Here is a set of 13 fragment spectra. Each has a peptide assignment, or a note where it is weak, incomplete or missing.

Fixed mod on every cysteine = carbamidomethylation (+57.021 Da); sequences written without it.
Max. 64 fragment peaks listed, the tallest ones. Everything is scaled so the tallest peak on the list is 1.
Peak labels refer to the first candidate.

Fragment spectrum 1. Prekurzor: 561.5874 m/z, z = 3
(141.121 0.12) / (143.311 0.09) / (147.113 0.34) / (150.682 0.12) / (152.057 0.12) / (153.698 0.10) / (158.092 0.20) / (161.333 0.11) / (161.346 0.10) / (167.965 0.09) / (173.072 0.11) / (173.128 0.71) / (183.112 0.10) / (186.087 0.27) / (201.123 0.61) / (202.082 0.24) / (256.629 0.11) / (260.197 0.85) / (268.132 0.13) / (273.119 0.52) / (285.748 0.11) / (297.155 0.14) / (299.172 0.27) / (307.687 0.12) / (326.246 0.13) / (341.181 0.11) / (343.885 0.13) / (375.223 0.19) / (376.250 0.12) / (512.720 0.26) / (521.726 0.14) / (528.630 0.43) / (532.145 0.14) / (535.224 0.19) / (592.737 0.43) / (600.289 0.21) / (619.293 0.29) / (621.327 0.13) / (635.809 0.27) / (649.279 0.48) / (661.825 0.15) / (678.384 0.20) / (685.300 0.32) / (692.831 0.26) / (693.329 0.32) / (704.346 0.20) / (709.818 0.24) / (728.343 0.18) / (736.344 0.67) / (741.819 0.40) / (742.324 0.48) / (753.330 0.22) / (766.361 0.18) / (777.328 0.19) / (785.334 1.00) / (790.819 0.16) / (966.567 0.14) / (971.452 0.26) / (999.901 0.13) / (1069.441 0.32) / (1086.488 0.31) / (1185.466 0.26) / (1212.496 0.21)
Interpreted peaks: 147.113 y1, 158.092 int NA-CO, 173.128 a2, 183.112 b2-H2O, 186.087 int NA, 201.123 b2, 202.082 int SN, 260.197 y2, 273.119 int SNA, 297.155 b3-H2O, 299.172 int NAL, 375.223 y3, 535.224 y9++, 592.737 y10++, 600.289 y11-H3PO4++, 621.327 y5, 635.809 y12-H3PO4++, 649.279 y11++, 692.831 y13-H3PO4++, 693.329 y13-H3PO4++ iso1, 709.818 y13-CH4SO++, 736.344 y14-H3PO4++, 741.819 y13++, 742.324 y13++ iso1, 753.330 y14-CH4SO++, 785.334 y14++, 971.452 y9-H3PO4, 1069.441 y9, 1086.488 y10-H3PO4
Putative peptide: ISNALDGSHS[Phospho]VM[Oxidation]DLK 60%; alternatively ISNALDGS[Phospho]HSVM[Oxidation]DLK 35%

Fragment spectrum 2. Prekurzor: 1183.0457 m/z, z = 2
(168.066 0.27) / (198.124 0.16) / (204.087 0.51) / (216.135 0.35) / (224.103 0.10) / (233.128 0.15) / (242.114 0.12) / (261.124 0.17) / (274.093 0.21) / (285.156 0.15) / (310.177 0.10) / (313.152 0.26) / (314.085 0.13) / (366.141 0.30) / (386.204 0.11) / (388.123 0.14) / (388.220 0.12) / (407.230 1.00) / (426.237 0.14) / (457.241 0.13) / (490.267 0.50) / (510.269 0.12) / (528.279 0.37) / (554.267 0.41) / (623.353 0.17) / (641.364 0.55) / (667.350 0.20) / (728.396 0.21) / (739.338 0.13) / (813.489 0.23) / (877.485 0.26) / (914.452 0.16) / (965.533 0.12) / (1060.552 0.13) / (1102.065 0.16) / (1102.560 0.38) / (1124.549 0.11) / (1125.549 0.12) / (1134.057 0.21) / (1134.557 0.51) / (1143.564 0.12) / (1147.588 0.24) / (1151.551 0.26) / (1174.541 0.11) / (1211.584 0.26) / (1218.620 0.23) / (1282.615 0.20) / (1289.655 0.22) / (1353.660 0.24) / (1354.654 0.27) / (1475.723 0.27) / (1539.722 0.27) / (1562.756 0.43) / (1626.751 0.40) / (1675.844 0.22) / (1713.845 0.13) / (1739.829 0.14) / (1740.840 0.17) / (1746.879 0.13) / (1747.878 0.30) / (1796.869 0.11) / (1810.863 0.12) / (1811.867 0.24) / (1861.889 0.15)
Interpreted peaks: 198.124 b2-H2O, 216.135 b2, 233.128 int IM[Oxidation]-CO, 261.124 int IM[Oxidation], 285.156 b3-H3PO4, 310.177 y2, 386.204 b4-H3PO4, 407.230 y3, 457.241 b5-H3PO4, 490.267 y4-CH4SO, 528.279 b6-H3PO4, 554.267 y4, 641.364 b7-H3PO4, 667.350 y5, 728.396 b8-H3PO4, 739.338 b7, 813.489 y7-CH4SO, 877.485 y7, 914.452 b10-H3PO4, 1060.552 y9-CH4SO, 1124.549 y9, 1125.549 y9 iso1, 1134.057 prec-H3PO4++, 1134.557 prec-H3PO4++ iso1, 1143.564 b13-H3PO4, 1147.588 y10-CH4SO, 1174.541 prec-NH3++, 1211.584 y10, 1218.620 y11-CH4SO, 1282.615 y11, 1289.655 y12-CH4SO, 1353.660 y12, 1354.654 y12 iso1, 1475.723 y14-CH4SO, 1539.722 y14, 1562.756 y15-CH4SO, 1626.751 y15, 1675.844 y16-CH4SO, 1713.845 b18-H3PO4, 1739.829 y16, 1740.840 y16 iso1, 1746.879 y17-CH4SO, 1810.863 y17, 1811.867 y17 iso1
Putative peptide: SKS[Phospho]TAALSGEAASCSPIIM[Oxidation]PYK 50%; alternatively S[Phospho]KSTAALSGEAASCSPIIM[Oxidation]PYK 35%; alternatively SKST[Phospho]AALSGEAASCSPIIM[Oxidation]PYK 10%

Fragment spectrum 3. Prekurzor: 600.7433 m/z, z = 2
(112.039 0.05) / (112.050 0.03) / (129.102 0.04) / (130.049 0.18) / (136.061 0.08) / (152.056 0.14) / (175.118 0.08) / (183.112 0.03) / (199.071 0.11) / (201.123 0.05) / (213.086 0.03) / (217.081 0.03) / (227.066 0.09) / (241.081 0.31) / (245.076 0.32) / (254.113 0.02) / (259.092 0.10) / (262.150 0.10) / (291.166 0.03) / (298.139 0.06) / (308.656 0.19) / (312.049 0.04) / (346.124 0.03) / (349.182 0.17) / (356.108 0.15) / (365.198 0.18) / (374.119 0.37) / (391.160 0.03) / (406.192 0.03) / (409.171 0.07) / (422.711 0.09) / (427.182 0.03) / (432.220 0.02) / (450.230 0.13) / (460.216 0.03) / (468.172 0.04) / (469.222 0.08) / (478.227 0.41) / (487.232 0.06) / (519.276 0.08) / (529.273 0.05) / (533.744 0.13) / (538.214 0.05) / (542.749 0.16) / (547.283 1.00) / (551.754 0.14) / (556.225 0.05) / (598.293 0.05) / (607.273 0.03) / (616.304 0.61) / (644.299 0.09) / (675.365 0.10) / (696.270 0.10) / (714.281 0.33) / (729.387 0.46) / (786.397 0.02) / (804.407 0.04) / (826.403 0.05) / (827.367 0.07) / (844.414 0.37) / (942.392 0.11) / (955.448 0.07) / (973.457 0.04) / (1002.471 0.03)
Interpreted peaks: 130.049 b1, 175.118 y1, 217.081 int ED-CO, 227.066 int ED-H2O, 241.081 b2-H2O, 245.076 int ED, 259.092 b2, 262.150 y2, 308.656 y6-H3PO4++, 346.124 a3, 349.182 y3, 356.108 b3-H2O, 365.198 y7-H3PO4++, 374.119 b3, 422.711 y8-H3PO4++, 432.220 y4-H2O, 450.230 y4, 487.232 y9-H3PO4++, 529.273 y5-H2O, 547.283 y5, 551.754 prec-H3PO4++, 556.225 b5-H3PO4, 616.304 y6-H3PO4, 696.270 y6-H2O, 714.281 y6, 729.387 y7-H3PO4, 827.367 y7, 844.414 y8-H3PO4, 942.392 y8, 973.457 y9-H3PO4
Putative peptide: [Acetyl]-SEDLS[Phospho]PTSSR 99%
Modified residues: acetylation on the N-terminus and phosphorylation on S5 | Calculated monoisotopic mass: 1199.4707 Da | Intensity explained: 72% | Order not fixed by the main ion series: none

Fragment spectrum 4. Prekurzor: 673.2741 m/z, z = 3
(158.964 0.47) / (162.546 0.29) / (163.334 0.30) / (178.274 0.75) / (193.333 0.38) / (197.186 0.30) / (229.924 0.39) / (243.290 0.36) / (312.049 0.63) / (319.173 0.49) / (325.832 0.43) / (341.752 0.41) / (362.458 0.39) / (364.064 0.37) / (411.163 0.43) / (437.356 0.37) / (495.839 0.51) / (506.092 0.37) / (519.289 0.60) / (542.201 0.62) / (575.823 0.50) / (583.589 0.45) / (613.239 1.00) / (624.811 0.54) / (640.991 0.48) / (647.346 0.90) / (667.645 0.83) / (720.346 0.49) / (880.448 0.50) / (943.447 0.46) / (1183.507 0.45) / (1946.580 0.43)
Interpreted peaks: none made
Putative peptide: no reliable match

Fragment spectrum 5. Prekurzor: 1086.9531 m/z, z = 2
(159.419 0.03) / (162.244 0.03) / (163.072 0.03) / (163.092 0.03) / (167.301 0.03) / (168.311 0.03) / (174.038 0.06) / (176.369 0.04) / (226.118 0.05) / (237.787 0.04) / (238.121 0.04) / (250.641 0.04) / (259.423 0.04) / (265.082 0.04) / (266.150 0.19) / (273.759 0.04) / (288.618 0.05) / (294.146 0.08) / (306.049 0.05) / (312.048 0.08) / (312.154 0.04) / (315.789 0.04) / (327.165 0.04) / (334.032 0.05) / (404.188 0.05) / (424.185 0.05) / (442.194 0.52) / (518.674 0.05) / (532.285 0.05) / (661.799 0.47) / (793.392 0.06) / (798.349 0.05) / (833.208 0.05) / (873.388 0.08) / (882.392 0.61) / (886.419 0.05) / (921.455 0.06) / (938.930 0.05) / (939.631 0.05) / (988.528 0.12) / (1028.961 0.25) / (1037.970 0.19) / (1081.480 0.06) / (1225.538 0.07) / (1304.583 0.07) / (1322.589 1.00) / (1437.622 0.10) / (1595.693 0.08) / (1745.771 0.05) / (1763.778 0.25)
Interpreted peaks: 226.118 int PAG, 312.154 b3-H3PO4, 327.165 int PAGT, 404.188 y3, 442.194 int PAGTD, 532.285 y4, 661.799 y12++, 793.392 y6, 798.349 y15++, 873.388 y17-H2O++, 882.392 y17++, 921.455 y8, 938.930 y18++, 1037.970 prec-H3PO4++, 1081.480 y9, 1225.538 y11, 1304.583 y12-H2O, 1322.589 y12, 1437.622 y13, 1595.693 y15, 1745.771 y17-H2O, 1763.778 y17
Putative peptide: [Acetyl]-S[Phospho]SIPAGTDPGSCGANFKNDR 60%; alternatively [Acetyl]-SS[Phospho]IPAGTDPGSCGANFKNDR 40%

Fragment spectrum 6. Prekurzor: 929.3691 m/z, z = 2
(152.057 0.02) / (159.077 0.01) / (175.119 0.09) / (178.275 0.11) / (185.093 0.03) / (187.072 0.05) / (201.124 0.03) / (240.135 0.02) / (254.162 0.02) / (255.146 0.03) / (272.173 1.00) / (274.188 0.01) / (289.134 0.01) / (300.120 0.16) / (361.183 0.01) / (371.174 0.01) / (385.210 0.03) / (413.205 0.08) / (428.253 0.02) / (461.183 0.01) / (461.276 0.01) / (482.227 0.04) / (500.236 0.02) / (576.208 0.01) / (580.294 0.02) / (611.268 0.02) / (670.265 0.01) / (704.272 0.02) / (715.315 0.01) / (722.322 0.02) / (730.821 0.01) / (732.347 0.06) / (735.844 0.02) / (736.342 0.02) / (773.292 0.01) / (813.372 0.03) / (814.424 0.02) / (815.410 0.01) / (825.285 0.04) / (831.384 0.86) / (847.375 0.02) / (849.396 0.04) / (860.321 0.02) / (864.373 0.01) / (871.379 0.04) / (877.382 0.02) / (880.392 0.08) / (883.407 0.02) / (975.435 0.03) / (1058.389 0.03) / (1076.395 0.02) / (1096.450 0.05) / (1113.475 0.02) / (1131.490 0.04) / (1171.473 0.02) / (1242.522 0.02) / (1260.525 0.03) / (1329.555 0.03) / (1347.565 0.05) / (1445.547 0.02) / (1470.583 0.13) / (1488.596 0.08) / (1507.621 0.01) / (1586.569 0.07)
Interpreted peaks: 159.077 int AD-CO, 175.119 y1, 185.093 b2, 187.072 int AD, 201.124 int IS, 254.162 y2-H2O, 255.146 y2-NH3, 272.173 y2, 289.134 int CK, 300.120 b3, 385.210 a4, 413.205 b4, 461.183 int DCKG, 482.227 b5-H2O, 500.236 b5, 611.268 b6-H2O, 715.315 y6-NH3, 730.821 y14-H3PO4++, 732.347 y6, 847.375 y7, 880.392 prec-H3PO4++, 975.435 y9, 1131.490 y11-H3PO4, 1260.525 y12-H3PO4, 1347.565 y13-H3PO4, 1445.547 y13, 1488.596 b15-H3PO4, 1586.569 b15
Putative peptide: [Acetyl]-AADISES[Phospho]SGADCKGDPR 50%; alternatively [Acetyl]-AADISESS[Phospho]GADCKGDPR 45%

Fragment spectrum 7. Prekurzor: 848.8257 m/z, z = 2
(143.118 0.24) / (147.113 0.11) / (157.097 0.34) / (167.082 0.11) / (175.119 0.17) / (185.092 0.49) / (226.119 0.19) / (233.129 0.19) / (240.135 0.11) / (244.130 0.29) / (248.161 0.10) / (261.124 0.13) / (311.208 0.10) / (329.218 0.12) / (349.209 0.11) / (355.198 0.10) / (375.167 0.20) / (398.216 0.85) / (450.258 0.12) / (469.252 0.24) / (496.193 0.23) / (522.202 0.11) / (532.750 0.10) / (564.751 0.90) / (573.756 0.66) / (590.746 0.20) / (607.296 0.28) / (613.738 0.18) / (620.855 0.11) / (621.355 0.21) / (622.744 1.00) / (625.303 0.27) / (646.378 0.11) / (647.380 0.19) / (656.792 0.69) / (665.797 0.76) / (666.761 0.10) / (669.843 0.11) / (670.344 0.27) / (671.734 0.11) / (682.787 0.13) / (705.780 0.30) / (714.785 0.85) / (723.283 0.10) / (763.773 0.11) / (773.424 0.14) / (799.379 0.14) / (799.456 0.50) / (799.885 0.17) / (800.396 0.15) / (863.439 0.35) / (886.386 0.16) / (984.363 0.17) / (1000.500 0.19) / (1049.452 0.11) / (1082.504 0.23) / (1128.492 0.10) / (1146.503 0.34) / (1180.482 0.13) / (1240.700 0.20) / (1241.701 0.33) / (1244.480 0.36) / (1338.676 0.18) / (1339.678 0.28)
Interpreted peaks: 143.118 a2, 175.119 y1, 226.119 int APG, 355.198 b4, 375.167 int PYN, 398.216 y4-H3PO4, 469.252 y5-H3PO4, 496.193 y4, 522.202 int PYNM[Oxidation], 622.744 y11-H3PO4++, 671.734 y11++, 714.785 y13-H3PO4++, 723.283 y7-H3PO4, 763.773 y13++, 984.363 y9-H3PO4, 1244.480 y11-H3PO4
Putative peptide: GLPSPYNM[Oxidation]S[Phospho]SAPGS[Phospho]R 70%; alternatively GLPSPYNM[Oxidation]SS[Phospho]APGS[Phospho]R 30%

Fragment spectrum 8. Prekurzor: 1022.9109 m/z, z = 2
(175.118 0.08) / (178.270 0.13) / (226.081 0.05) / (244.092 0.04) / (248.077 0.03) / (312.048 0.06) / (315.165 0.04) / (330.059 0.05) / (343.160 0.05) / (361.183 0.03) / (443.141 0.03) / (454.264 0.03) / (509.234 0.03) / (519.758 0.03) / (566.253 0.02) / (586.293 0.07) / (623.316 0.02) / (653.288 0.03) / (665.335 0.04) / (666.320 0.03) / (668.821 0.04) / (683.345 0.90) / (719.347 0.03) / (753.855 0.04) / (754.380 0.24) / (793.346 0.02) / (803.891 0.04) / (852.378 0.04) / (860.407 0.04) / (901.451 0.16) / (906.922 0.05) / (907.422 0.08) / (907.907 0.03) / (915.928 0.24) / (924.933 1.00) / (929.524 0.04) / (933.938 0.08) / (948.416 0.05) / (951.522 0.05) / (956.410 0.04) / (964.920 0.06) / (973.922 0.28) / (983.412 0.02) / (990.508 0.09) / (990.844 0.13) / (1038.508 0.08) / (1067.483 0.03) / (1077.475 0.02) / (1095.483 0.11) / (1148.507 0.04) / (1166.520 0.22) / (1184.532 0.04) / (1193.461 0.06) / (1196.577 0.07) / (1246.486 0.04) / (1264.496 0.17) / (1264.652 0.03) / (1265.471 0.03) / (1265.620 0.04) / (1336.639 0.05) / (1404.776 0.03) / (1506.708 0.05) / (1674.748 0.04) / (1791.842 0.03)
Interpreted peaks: 175.118 y1, 226.081 b2-H2O, 244.092 b2, 315.165 a3, 343.160 b3, 361.183 y3, 509.234 int PPQAD, 519.758 y9++, 586.293 y5, 665.335 y6-H2O, 666.320 y6-NH3, 668.821 y13-H3PO4++, 683.345 y6, 719.347 y14-H3PO4++, 754.380 y7, 852.378 y16-H3PO4++, 901.451 y8, 973.922 prec-H3PO4++, 1038.508 y9, 1193.461 b11-H3PO4, 1196.577 y11, 1264.496 b12-H3PO4, 1336.639 y13-H3PO4
Putative peptide: [Acetyl]-SNVS[Phospho]TAS[Phospho]GTHFAPPQADR 90%; alternatively [Acetyl]-SNVST[Phospho]AS[Phospho]GTHFAPPQADR 5%
Modified residues: acetylation on the N-terminus, phosphorylation on S4 and phosphorylation on S7 | Calculated monoisotopic mass: 2043.8089 Da | Intensity explained: 45% | Order not fixed by the main ion series: S1-N2, S4-S7, G8-T9, P14-Q15, A16-D17

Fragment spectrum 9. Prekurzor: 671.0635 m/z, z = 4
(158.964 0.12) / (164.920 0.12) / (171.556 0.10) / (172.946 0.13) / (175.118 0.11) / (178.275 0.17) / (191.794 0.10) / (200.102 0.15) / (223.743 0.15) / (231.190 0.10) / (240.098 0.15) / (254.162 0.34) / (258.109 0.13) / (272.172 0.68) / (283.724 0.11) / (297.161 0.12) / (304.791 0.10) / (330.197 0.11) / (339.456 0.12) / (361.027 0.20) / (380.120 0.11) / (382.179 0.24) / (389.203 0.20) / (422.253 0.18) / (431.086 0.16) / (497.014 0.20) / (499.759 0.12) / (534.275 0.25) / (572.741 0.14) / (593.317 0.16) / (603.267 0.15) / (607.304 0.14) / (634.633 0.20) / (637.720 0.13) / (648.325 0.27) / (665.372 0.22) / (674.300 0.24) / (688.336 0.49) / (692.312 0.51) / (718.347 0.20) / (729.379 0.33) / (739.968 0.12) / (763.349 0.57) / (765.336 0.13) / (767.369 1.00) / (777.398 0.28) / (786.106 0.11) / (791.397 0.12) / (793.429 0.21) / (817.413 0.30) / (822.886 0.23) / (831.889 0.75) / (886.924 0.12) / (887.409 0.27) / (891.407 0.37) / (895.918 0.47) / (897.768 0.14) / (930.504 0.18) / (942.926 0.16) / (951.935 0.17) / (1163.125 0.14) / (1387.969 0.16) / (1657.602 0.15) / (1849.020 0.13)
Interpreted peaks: 175.118 y1, 200.102 int AQ, 240.098 int QE-H2O, 254.162 b2, 258.109 int QE, 382.179 b7++, 422.253 b4-H3PO4, 603.267 b5-H2O, 665.372 b7-H3PO4, 674.300 b6-H2O, 688.336 y12++, 692.312 b6, 718.347 y6, 763.349 b7, 767.369 y14++, 793.429 b8-H3PO4, 817.413 y7, 822.886 y15-H2O++, 831.889 y15++, 887.409 y16-NH3++, 891.407 b8, 895.918 y16++, 930.504 y8
Putative peptide: RPS[Phospho]VTAAQQESACEGVLVKDQGDR 98%
Modified residues: phosphorylation on S3 | Calculated monoisotopic mass: 2680.2276 Da | Intensity explained: 52% | Order not fixed by the main ion series: R1-P2, S3-A6, S11-A12, C13-V16, K19-D23

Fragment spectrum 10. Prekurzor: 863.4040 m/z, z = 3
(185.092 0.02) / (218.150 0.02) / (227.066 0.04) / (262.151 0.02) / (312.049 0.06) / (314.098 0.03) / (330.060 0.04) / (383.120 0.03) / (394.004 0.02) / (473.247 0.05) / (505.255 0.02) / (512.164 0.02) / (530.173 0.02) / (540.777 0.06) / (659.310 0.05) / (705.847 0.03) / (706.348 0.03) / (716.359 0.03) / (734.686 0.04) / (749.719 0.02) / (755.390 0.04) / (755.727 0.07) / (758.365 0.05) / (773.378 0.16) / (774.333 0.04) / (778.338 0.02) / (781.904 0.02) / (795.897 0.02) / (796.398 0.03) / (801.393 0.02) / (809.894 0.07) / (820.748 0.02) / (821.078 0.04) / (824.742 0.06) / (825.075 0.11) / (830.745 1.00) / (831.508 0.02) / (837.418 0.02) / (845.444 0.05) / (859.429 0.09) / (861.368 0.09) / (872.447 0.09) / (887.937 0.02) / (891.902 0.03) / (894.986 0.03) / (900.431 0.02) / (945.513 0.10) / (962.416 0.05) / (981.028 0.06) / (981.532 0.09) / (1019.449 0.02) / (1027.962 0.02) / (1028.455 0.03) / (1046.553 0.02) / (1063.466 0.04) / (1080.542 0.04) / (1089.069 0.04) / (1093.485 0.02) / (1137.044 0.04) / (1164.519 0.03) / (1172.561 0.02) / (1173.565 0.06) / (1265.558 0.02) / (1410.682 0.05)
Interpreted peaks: 185.092 int PS, 218.150 y2, 227.066 b2-H2O, 314.098 b3-H3PO4, 505.255 y10++, 530.173 b5-H3PO4, 540.777 y11++, 705.847 b13-H3PO4++, 706.348 b13-H3PO4++ iso1, 716.359 y7, 773.378 y8, 809.894 b15-H3PO4++, 830.745 prec-H3PO4+++, 845.444 y16++, 859.429 b16-H3PO4++, 872.447 y9, 887.937 b17-H3PO4++, 894.986 y17++, 945.513 y18++, 981.028 y19++, 981.532 y19++ iso1, 1080.542 y11, 1089.069 y21++, 1093.485 b20++, 1137.044 b22-H3PO4++, 1172.561 y22++, 1410.682 b13-H3PO4
Putative peptide: [Acetyl]-SDS[Phospho]SEATVKRPLDAHVGPSENAAK 55%; alternatively [Acetyl]-S[Phospho]DSSEATVKRPLDAHVGPSENAAK 40%; alternatively [Acetyl]-SDSS[Phospho]EATVKRPLDAHVGPSENAAK 5%

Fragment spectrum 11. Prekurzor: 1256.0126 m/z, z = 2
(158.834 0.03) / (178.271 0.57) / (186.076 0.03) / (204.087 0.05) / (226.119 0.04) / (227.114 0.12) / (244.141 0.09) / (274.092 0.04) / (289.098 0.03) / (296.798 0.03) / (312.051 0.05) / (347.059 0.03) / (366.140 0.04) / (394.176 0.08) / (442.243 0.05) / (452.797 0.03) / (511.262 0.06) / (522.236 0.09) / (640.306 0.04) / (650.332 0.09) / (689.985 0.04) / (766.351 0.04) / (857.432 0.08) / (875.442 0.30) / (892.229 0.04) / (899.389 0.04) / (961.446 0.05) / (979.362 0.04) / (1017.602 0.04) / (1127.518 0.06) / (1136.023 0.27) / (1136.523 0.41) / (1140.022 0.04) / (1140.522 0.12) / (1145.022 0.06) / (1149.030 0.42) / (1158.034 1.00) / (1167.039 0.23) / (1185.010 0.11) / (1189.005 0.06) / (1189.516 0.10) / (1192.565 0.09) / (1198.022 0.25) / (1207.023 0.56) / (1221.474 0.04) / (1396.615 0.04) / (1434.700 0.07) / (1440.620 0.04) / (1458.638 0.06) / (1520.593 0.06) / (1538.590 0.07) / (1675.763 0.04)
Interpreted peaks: 227.114 b2-NH3, 244.141 b2, 394.176 y3, 442.243 b4, 511.262 b5-H3PO4, 522.236 y4, 640.306 b6-H3PO4, 650.332 y5, 857.432 y7-H2O, 875.442 y7, 979.362 b9-H3PO4, 1192.565 y10, 1207.023 prec-H3PO4++, 1221.474 b11-H3PO4, 1434.700 y12, 1675.763 y15-H3PO4
Putative peptide: SRPTS[Phospho]EGS[Phospho]DIESTEPQKQCSK 95%
Modified residues: phosphorylation on S5 and phosphorylation on S8 | Calculated monoisotopic mass: 2510.0033 Da | Intensity explained: 28% | Order not fixed by the main ion series: S1-R2, P3-T4, S5-D9, I10-E11, S12-E14, P15-Q16, C19-K21

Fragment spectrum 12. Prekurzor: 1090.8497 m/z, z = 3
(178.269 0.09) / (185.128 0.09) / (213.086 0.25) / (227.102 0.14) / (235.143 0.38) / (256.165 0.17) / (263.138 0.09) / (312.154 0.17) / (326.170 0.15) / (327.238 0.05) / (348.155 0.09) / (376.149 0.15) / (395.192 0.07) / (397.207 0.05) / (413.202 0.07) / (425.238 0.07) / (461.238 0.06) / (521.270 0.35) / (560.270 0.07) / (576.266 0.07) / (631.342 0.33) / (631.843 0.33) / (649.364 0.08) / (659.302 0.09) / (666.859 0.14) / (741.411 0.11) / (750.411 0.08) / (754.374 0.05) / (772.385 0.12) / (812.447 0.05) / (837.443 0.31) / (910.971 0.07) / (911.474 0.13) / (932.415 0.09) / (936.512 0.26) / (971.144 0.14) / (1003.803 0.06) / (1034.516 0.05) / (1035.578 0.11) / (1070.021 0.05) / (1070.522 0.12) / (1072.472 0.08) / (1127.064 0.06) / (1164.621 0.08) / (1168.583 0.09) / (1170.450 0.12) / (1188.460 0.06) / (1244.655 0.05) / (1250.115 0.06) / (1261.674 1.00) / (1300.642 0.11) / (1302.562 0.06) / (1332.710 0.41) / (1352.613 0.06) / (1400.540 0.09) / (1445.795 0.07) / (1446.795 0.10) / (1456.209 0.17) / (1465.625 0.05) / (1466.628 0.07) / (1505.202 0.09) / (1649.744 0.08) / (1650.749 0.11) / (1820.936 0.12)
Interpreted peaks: 185.128 int IA, 213.086 int PD, 227.102 int PE, 235.143 a2, 263.138 b2, 312.154 int VPD, 326.170 int PEV, 376.149 int PDY, 397.207 int APEV, 425.238 int PEVV, 521.270 y4, 560.270 int PDYIA, 631.342 y11++, 631.843 y11++ iso1, 649.364 y5, 666.859 y12++, 750.411 y6, 837.443 y7, 910.971 y16++, 911.474 y16++ iso1, 936.512 y8, 1034.516 b9-H3PO4, 1035.578 y9, 1070.021 y19++, 1070.522 y19++ iso1, 1164.621 y10, 1168.583 y21-NH3++, 1244.655 y11-NH3, 1250.115 y22-NH3++, 1261.674 y11, 1332.710 y12, 1352.613 b12-H3PO4, 1445.795 y13, 1446.795 y13 iso1, 1820.936 y16
Putative peptide: YVPDVT[Phospho]YTLCGTPDYIAPEVVSTKPYNK 50%; alternatively YVPDVTYT[Phospho]LCGTPDYIAPEVVSTKPYNK 35%; alternatively YVPDVTYTLCGT[Phospho]PDYIAPEVVSTKPYNK 10%

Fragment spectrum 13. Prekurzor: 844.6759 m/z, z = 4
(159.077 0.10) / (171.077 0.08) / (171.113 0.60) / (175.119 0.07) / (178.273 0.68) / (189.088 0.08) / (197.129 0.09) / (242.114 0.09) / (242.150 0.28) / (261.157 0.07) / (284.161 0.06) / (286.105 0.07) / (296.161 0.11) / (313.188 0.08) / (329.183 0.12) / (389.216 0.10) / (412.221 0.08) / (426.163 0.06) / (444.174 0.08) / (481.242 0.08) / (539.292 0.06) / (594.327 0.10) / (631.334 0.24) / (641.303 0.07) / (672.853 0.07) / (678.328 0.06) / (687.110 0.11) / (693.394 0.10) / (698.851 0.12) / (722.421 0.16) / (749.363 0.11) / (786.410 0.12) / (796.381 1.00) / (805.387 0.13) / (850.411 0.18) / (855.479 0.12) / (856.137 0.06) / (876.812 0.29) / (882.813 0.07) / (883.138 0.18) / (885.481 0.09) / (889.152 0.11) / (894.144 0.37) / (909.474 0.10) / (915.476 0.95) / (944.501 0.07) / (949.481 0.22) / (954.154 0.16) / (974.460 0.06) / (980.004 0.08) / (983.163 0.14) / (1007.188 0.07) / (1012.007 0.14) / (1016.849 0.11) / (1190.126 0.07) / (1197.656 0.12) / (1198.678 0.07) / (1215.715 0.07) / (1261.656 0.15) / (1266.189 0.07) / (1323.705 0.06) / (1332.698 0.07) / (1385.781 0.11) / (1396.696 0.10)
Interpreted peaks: none made
Putative peptide: no peptide assigned

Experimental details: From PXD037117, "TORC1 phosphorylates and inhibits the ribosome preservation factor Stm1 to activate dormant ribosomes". Organisms in this study: Saccharomyces cerevisiae and Homo sapiens. The spectra were recorded on Orbitrap Fusion Lumos.